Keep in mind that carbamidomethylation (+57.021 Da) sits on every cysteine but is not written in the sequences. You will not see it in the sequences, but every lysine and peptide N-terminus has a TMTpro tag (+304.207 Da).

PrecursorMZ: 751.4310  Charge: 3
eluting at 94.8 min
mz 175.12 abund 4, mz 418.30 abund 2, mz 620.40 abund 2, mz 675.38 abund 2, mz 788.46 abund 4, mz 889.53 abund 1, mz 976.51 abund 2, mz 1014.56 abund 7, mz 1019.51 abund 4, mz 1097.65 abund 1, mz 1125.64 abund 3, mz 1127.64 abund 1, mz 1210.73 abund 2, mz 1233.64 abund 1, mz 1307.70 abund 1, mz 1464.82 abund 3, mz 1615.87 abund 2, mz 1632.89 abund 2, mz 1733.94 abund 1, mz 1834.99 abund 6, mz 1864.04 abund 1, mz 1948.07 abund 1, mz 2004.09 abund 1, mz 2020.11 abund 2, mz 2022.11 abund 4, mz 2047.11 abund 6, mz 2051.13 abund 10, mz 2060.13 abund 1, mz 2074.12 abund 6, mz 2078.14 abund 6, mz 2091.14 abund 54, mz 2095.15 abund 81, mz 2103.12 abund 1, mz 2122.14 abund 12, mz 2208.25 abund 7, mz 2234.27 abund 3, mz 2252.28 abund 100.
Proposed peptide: unassigned
Observed mass: 2251.271 Da

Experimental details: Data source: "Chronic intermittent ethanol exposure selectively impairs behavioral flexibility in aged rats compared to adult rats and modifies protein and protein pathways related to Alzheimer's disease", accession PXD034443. The biological material was derived from Rattus norvegicus. Experimental condition: material: hippocampus; time: aged (70 weeks old at start); tmt mix: ethanol gavage and water gavage rats; fraction: 14. Digested with trypsin. The instrument was Q Exactive HF.